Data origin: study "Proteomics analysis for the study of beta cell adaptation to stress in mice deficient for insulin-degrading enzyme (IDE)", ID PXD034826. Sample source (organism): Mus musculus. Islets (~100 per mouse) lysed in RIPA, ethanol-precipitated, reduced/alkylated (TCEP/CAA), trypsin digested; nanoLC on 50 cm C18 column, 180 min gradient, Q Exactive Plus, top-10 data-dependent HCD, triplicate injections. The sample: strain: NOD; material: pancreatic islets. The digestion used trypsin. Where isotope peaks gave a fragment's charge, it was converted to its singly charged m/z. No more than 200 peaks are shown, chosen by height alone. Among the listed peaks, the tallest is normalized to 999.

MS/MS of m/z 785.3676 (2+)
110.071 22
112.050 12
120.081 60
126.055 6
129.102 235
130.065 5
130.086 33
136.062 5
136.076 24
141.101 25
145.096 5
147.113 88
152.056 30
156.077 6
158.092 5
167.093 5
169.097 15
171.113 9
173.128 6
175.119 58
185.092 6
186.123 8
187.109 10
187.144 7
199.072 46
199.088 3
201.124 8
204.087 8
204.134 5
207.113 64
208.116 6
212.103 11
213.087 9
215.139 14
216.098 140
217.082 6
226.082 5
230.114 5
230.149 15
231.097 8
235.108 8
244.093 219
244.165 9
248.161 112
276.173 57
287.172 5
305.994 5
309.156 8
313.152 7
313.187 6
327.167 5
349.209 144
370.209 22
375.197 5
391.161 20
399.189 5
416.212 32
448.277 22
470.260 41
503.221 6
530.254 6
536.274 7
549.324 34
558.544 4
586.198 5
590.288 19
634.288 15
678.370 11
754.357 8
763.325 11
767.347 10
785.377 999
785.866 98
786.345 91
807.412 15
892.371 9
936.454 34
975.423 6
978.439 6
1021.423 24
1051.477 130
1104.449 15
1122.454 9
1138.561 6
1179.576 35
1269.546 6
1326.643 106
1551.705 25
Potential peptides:
#1 (+57.02)-GEFKDEEETVTTK: 60%
#2 GE(+57.02)FKDEEETVTTK: 10%
Localization is not certain.
Neutral mass: 1568.721 Da
Peak labels (first sequence): y1 at 147.113; y2 at 248.161; y3 at 349.209; y4 at 448.277; y5 at 549.324; y6 at 678.370; y7 at 807.412; y8 at 936.454; y9 at 1051.477; y10 at 1179.576; y10++ at 590.288; y11 at 1326.643; b2 at 244.093; b3 at 391.161; b5 at 634.288; b6 at 763.325; b7 at 892.371; b8 at 1021.423; b9 at 1122.454; y1-H2O at 129.102; y1-NH3 at 130.086; y2-H2O at 230.149; b2-H2O at 226.082; b9-H2O at 1104.449; a2 at 216.098; int(TV-CO) at 173.128; int(TV) at 201.124; int(ET-H2O) at 213.087; int(ET) at 231.097; int(FK) at 276.173; imm F at 120.081